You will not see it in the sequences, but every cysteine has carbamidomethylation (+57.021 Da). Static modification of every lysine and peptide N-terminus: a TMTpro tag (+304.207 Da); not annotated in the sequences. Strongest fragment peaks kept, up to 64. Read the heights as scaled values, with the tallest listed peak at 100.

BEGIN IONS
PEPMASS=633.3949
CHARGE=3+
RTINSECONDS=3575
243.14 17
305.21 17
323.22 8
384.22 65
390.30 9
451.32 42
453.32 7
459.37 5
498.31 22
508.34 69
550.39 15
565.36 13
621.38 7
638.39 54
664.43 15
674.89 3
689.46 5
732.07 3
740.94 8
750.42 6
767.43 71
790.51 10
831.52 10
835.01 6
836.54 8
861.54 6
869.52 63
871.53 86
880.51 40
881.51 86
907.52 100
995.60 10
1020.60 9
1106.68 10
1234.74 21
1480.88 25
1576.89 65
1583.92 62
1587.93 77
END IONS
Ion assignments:
- tag ion, 305.21
- a(1), 390.30
- y(1), 451.32
- y(2), 550.39
- b(2), 565.36
- b(3), 664.43
- b(9)^2, 674.89
- y(3)-NH3, 689.46
- y(10)^2, 740.94
- y(4)-NH3, 790.51
- y(5)-NH3, 861.54
- b(5), 907.52
- b(6), 1020.60
- y(7), 1106.68
- y(8), 1234.74
- y(10), 1480.88
Top hit: LFVQDLATRVK (almost certain, 99%)
Modifications: only the fixed ones; Elemental formula: C75[13C]14H150N18[15N]4O22; Calculated monoisotopic mass: 1897.1646 Da; Mass error: -0.9 ppm; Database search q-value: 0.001; Protein match: Kinesin-1 heavy chain (KIF5B, P33176); Position in protein: 802-812; Measured neutral mass: 1897.163 Da; Residues the ladder does not order: A7-R9

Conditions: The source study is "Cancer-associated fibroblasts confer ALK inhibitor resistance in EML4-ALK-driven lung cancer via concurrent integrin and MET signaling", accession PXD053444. Species: Homo sapiens. Proteolysis: trypsin. Run on Q Exactive.